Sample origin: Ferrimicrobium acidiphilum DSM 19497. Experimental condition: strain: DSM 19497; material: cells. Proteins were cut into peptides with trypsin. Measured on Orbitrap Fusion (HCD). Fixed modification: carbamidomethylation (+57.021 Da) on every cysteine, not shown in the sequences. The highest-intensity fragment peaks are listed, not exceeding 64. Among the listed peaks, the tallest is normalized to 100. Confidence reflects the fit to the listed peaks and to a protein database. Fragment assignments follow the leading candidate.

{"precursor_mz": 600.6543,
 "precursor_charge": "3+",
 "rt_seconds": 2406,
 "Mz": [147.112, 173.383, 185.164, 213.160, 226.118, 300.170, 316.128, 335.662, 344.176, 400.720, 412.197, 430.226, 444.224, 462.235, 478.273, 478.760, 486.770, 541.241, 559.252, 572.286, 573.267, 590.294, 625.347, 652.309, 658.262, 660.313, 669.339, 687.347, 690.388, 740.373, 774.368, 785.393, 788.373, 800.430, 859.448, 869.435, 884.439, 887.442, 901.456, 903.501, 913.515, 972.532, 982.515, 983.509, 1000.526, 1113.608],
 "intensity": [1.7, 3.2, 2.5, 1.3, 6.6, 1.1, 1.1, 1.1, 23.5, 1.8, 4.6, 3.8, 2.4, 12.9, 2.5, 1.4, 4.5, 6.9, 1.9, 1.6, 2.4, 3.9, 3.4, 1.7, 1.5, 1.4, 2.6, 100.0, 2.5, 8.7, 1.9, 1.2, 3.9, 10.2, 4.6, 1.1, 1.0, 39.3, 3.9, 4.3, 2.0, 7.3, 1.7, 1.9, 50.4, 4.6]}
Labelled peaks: 687.35 -> y5; 1000.53 -> b8; 887.44 -> b7; 344.18 -> y5++; 462.24 -> y3; 800.43 -> y6; 740.37 -> b6; 972.53 -> a8; 541.24 -> int PQWE; 226.12 -> int PQ; 859.45 -> a7; 412.20 -> int PQW; 1113.61 -> b9; 590.29 -> y4; 625.35 -> b5; 669.34 -> y5-H2O; 478.27 -> b4; 185.16 -> a2; 573.27 -> y4-NH3; 444.22 -> b7++; 913.52 -> y7; 983.51 -> b8-H2O isotope; 400.72 -> y6++; 147.11 -> y1; 982.52 -> b8-H2O; 572.29 -> y4-H2O; 213.16 -> b2; 785.39 -> y12-H2O++; 869.44 -> b7-H2O; 335.66 -> y5-NH3++; 316.13 -> int WE
Best hit: LVQHFDFLIPQWEK, 0.99
Calculated mass: 1798.9406 Da
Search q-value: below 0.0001
Measured neutral mass: 1798.941 Da